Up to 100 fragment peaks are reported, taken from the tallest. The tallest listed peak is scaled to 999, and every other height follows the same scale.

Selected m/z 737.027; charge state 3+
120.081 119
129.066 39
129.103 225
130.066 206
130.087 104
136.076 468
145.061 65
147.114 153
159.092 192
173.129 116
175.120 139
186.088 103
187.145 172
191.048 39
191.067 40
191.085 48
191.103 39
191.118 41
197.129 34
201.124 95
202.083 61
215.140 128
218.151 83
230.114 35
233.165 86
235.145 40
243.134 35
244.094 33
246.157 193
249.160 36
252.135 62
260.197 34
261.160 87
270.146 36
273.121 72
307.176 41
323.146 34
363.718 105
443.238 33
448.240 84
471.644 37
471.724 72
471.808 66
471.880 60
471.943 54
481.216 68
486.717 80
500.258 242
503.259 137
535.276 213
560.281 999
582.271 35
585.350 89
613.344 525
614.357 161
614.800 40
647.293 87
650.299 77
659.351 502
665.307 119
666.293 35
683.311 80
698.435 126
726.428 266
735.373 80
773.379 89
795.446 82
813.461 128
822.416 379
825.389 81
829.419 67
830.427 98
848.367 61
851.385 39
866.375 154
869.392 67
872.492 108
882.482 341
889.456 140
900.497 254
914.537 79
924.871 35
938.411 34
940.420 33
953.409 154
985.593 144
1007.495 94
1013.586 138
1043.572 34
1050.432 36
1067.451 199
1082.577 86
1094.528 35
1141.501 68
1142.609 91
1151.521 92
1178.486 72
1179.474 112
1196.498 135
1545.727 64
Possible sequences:
#1 RASQGLLSSIENSESDSSE(me)AK - fairly high, 85%
#2 something else - very low, 15%
Modifications: methylation on E19
Chemical formula: C88H149N27O39
Monoisotopic mass: 2208.0506 Da
Matched intensity: 39%
Protein: Telomere-associated protein RIF1 (RIF1, Q5UIP0)
Precursor neutral mass: 2208.059 Da
Order taken from the database: R1-Q4, E14-S15, S18-E19
Fragment annotation:
y1-H2O+	129.10
y1-NH3+	130.09
y1+	147.11
y2-NH3+	201.12
y2+	218.15
internal-SQG	273.12
b6++	307.18
b7++	363.72
b4+	443.24
y4+	448.24
b5+	500.26
y5+	535.28
a6+	585.35
b6+	613.34
y6+	650.30
a7+	698.44
b7+	726.43
b8-H2O+	795.45
b8+	813.46
y8-H2O+	848.37
y8+	866.38
a9+	872.49
b9-H2O+	882.48
b9+	900.50
y9+	953.41
b10+	1013.59
y10-NH3+	1050.43
y10+	1067.45
b11+	1142.61
y11-H2O+	1178.49
y11-NH3+	1179.47
y11+	1196.50

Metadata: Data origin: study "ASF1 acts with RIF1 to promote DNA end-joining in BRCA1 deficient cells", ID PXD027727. Species of origin: Homo sapiens. Sample details: strain: HEK293T; material: cells; genotype: SFB tag knock-in at endogenous RIF1 N-terminus; treatment: bait: SFB-RIF1; extract: chromatin fraction, tandem affinity purification. The protease here was trypsin. Acquired on Q Exactive HF with HCD.